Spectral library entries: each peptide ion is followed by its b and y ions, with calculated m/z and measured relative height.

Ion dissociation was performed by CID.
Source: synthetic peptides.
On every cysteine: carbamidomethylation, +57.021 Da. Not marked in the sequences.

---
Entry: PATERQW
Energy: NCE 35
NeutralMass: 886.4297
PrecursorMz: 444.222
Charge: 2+
moz: [169.097, 205.097, 270.145, 278.148, 333.156, 342.177, 360.177, 395.696, 399.187, 489.257, 555.289, 618.299, 683.347, 719.347, 790.384]
rel: [290, 100, 50, 60, 80, 140, 30, 10, 60, 140, 80, 190, 140, 999, 260]
label: ["b2+", "y1+", "b3+", "b5++", "y2+", "b6++", "y5++", "y6++", "b4+", "y3+", "b5+", "y4+", "b6+", "y5+", "y6+"]

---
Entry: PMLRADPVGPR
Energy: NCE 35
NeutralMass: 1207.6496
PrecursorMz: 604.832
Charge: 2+
moz: [498.286, 525.314, 684.350, 711.378, 880.471, 937.492]
rel: [20, 949, 999, 20, 30, 20]
label: ["b4+", "y5+", "b6+", "y7+", "b8+", "b9+"]

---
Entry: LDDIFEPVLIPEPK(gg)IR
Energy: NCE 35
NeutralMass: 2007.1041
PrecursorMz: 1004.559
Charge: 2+
moz: [344.145, 604.298, 627.394, 638.393, 733.340, 756.436, 776.448, 853.489, 890.504, 929.461, 966.573, 1042.546, 1079.657, 1155.630, 1178.726, 1275.778, 1381.725, 1404.821, 1551.889]
rel: [20, 10, 120, 20, 80, 10, 20, 999, 10, 60, 270, 130, 120, 260, 20, 549, 20, 60, 20]
label: ["b3+", "b5+", "y4+", "y10++", "b6+", "y5+", "y12++", "y6+", "y14++", "b8+", "y7+", "b9+", "y8+", "b10+", "y9+", "y10+", "b12+", "y11+", "y12+"]

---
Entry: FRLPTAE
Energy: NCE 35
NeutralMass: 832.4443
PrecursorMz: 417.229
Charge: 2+
moz: [148.060, 219.098, 304.177, 320.145, 343.703, 514.314, 530.282, 615.361, 686.383]
rel: [420, 300, 270, 60, 180, 30, 200, 420, 999]
label: ["y1+", "y2+", "b2+", "y3+", "b6++", "b4+", "y5+", "b5+", "y6+"]

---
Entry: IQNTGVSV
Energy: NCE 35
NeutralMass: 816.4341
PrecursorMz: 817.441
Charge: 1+
moz: [242.150, 356.193, 457.241, 462.256, 514.262, 576.299, 613.330, 700.362, 704.357]
rel: [20, 20, 70, 50, 70, 230, 709, 999, 20]
label: ["b2+", "b3+", "b4+", "y5+", "b5+", "y6+", "b6+", "b7+", "y7+"]

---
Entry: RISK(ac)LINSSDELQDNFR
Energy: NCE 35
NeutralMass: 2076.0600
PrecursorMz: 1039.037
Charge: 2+
moz: [322.187, 436.230, 527.330, 551.257, 640.414, 679.316, 753.498, 763.912, 792.400, 867.541, 904.445, 921.442, 951.981, 954.573, 1123.501, 1156.632, 1210.533, 1285.675, 1324.576, 1398.759, 1437.661, 1526.817, 1550.745, 1641.844, 1755.887, 1807.882, 1902.956, 1920.966]
rel: [10, 539, 60, 50, 50, 30, 80, 10, 240, 100, 90, 849, 20, 50, 50, 999, 50, 210, 60, 70, 50, 70, 10, 539, 30, 20, 30, 30]
label: ["y2+", "y3+", "b4+", "y4+", "b5+", "y5+", "b6+", "b13++", "y6+", "b7+", "y15++", "y7+", "b16++", "b8+", "y9+", "b10+", "y10+", "b11+", "y11+", "b12+", "y12+", "b13+", "y13+", "b14+", "b15+", "y15+", "b16+", "y16+"]

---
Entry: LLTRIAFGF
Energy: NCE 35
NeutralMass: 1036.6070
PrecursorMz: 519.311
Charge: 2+
moz: [166.086, 223.108, 227.175, 242.666, 328.223, 334.726, 370.176, 406.227, 408.261, 436.771, 441.213, 462.769, 484.324, 554.297, 597.408, 668.445, 710.398, 811.446, 815.514, 872.535, 924.530]
rel: [63, 177, 240, 25, 114, 25, 291, 101, 25, 38, 164, 114, 152, 38, 379, 531, 139, 999, 392, 139, 38]
label: ["y1+", "y2+", "b2+", "b4++", "b3+", "b6++", "y3+", "y7++", "b7++", "b8++", "y4+", "y8++", "b4+", "y5+", "b5+", "b6+", "y6+", "y7+", "b7+", "b8+", "y8+"]

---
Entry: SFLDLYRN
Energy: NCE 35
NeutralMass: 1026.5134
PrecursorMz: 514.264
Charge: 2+
moz: [235.108, 289.162, 348.192, 397.214, 448.237, 452.225, 463.219, 470.748, 565.309, 576.303, 680.336, 739.366, 793.420, 895.467]
rel: [500, 170, 230, 150, 150, 619, 210, 40, 270, 320, 769, 130, 999, 519]
label: ["b2+", "y2+", "b3+", "y6++", "b7++", "y3+", "b4+", "y7++", "y4+", "b5+", "y5+", "b6+", "y6+", "b7+"]